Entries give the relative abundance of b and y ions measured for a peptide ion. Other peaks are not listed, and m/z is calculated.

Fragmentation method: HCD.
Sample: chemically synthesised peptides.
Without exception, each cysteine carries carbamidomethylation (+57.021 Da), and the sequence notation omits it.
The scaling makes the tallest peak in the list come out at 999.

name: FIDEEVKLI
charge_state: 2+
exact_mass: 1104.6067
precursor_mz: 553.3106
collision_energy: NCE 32
masses: [132.102, 245.186, 261.160, 373.281, 376.187, 472.349, 505.229, 601.392, 634.272, 730.435, 733.340, 845.461, 861.435, 958.546, 974.519]
heights: [204, 252, 568, 994, 259, 288, 65, 103, 156, 201, 92, 999, 35, 162, 85]
assignment: ["y1", "y2", "b2", "y3", "b3", "y4", "b4", "y5", "b5", "y6", "b6", "y7", "b7", "y8", "b8"]

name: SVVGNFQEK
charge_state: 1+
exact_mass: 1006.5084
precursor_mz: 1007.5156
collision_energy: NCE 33
masses: [147.113, 187.108, 276.155, 286.176, 343.198, 404.214, 457.241, 551.282, 604.309, 665.325, 722.347, 732.367, 821.415, 861.410, 920.484]
heights: [70, 283, 105, 137, 75, 409, 159, 752, 407, 274, 999, 61, 698, 94, 37]
assignment: ["y1", "b2", "y2", "b3", "b4", "y3", "b5", "y4", "b6", "y5", "y6", "b7", "y7", "b8", "y8"]

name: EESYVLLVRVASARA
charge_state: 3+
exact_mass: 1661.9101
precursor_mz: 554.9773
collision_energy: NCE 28
masses: [259.092, 346.124, 365.720, 404.225, 415.254, 471.796, 475.262, 528.338, 574.331, 577.872, 659.404, 702.920, 767.441]
heights: [67, 14, 67, 27, 179, 433, 17, 999, 21, 849, 224, 663, 44]
assignment: ["b2", "b3", "y7^2", "y4", "y8^2", "y9^2", "y5", "y10^2", "y6", "y11^2", "y12^2", "y13^2", "y14^2"]

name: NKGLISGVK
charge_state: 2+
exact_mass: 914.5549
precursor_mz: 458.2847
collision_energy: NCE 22
masses: [147.113, 243.145, 337.216, 390.235, 401.263, 413.251, 503.319, 616.403, 673.424, 769.457]
heights: [83, 210, 46, 36, 137, 47, 116, 52, 999, 104]
assignment: ["y1", "b2", "y7^2", "y4", "y8^2", "b4", "y5", "y6", "y7", "b8"]

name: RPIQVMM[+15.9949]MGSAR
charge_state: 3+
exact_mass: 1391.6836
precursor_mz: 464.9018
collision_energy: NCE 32
masses: [175.119, 246.156, 248.156, 254.161, 297.690, 333.188, 334.646, 367.245, 390.210, 495.304, 521.250, 594.372, 668.285, 725.413, 799.326, 872.448, 898.394]
heights: [294, 48, 90, 78, 24, 93, 65, 182, 999, 367, 406, 430, 385, 143, 89, 47, 25]
assignment: ["y1", "y2", "b4^2", "b2", "b5^2", "y3", "y6^2", "b3", "y4", "b4", "y5", "b5", "y6", "b6", "y7", "b7", "y8"]